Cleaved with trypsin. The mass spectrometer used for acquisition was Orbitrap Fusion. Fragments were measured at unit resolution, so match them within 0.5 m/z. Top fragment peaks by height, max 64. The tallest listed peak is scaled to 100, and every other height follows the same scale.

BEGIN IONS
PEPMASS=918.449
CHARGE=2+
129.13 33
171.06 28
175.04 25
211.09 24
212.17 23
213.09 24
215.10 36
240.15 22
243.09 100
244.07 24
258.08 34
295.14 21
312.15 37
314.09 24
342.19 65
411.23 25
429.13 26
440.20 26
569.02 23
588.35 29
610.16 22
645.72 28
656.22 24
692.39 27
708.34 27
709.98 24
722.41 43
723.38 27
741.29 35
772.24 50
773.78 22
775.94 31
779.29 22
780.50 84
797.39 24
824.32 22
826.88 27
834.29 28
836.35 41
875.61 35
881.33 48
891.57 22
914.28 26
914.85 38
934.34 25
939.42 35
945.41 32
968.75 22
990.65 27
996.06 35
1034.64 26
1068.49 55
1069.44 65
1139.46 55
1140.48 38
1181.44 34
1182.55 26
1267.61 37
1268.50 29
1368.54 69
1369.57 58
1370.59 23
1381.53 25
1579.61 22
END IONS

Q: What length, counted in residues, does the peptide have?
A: Residue count: 16.

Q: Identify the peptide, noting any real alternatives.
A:
#1 EQPLTQAEVVAFC(+57.02)STR (99%)

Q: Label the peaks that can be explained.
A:
175.04,y1
741.29,y6
939.42,y8
1068.49,y9
1139.46,y10
1267.61,y11
1368.54,y12
258.08,b2
240.15,b2-H2O
440.20,a4
1140.48,y10 isotope
1268.50,y11 isotope
1369.57,y12 isotope

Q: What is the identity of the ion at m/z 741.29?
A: It is y6 at m/z 741.29: the last 6 residues (AFCSTR), charge 1+.

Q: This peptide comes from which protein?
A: Citramalate synthase (Tery_0286, Q119Q8), residues 62 to 77.

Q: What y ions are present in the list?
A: y1, y6, y8, y9, y10, y11 and y12.